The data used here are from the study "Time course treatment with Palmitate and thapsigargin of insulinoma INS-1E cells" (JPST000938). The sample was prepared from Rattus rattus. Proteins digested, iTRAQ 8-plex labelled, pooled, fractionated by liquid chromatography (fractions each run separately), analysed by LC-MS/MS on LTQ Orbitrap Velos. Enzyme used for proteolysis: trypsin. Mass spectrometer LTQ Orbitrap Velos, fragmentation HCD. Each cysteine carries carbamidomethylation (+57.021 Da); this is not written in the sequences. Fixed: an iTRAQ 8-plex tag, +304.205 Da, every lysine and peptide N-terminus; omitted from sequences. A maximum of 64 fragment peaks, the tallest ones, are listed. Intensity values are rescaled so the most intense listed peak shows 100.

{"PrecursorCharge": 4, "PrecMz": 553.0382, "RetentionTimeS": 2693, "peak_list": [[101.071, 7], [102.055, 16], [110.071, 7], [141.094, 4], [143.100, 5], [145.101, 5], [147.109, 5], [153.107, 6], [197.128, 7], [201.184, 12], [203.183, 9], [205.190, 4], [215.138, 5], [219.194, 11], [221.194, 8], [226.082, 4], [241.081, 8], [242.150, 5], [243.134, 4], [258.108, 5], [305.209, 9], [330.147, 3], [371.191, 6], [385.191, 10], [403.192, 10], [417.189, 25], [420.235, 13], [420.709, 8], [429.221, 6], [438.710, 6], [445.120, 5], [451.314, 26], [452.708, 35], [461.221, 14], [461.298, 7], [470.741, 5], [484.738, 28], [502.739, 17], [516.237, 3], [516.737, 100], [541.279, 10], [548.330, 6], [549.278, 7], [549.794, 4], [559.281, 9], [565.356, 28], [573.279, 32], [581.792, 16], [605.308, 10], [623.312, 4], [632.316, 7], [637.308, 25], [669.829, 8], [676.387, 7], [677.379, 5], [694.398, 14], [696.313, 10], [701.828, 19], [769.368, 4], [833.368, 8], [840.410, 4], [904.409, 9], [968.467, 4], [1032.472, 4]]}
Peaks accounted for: 451.314 (y1+); 565.356 (y2+); 694.398 (y3+); 420.235 (b1+); 549.278 (b2+); 696.313 (b3+); 833.368 (b4+); 417.189 (b4++); 904.409 (b5+); 452.708 (b5++); 1032.472 (b6+); 516.737 (b6++); 573.279 (b7++); 637.308 (b8++); 701.828 (b9++); 548.330 (y2-NH3+); 676.387 (y3-H2O+); 677.379 (y3-NH3+); 632.316 (b3-CH4SO+); 769.368 (b4-CH4SO+); 840.410 (b5-CH4SO+); 968.467 (b6-CH4SO+); 215.138 (int. EL-CO); 242.150 (int. QL); 243.134 (int. EL); 258.108 (int. QE); 371.191 (int. LQE); 101.071 (Imm-Q); 102.055 (Imm-E); 110.071 (Imm-H); 305.209 (intact tag)
Sequence: DEM[Oxidation]HAQLQELENK (confidence 0.99)
Monoisotopic mass: 2208.1306 Da
Mass error: -3.1 ppm
Intensity explained: 63%
Source protein: Similar to SUN2 (Predicted), isoform CRA_a (Sun2, A6HST7)
Residues: 492-504